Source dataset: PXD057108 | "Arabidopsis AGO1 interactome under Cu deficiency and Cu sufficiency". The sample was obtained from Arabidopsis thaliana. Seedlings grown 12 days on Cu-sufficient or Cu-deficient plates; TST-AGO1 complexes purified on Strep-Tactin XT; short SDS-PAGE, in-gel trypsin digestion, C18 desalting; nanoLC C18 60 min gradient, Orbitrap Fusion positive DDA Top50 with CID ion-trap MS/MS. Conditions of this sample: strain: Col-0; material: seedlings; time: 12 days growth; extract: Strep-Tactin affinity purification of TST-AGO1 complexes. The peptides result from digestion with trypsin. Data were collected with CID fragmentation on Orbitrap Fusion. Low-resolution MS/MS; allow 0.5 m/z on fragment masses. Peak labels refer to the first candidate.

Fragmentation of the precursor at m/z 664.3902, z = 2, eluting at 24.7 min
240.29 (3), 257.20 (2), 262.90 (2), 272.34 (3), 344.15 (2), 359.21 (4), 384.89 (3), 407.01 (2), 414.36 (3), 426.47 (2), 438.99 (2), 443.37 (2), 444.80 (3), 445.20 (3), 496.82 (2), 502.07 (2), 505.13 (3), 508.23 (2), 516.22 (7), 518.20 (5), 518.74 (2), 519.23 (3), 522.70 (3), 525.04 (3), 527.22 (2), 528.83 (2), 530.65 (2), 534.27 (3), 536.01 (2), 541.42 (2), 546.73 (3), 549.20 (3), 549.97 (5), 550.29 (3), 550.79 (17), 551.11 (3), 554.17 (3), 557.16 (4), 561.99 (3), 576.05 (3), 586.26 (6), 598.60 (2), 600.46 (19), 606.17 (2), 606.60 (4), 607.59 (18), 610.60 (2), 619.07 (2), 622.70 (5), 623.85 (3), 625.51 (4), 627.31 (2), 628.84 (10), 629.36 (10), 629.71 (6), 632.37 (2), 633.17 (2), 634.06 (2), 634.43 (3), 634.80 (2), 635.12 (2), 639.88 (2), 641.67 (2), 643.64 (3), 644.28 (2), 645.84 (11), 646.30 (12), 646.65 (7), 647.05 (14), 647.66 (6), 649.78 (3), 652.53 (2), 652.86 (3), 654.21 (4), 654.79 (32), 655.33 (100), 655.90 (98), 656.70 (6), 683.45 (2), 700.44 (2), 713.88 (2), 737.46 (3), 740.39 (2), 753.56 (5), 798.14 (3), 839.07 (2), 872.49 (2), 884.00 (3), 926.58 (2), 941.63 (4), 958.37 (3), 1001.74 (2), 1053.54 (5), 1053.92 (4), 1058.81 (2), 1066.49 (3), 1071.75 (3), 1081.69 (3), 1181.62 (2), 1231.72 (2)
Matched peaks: 645.84 [y5] | 1058.81 [y9] | 655.33 [p-H2O²⁺]
Interpretation: LRDALNEQLKK, probability 0.95
PTMs: none
Bond coverage: 2 of 10
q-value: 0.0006
Observed mass: 1326.766 Da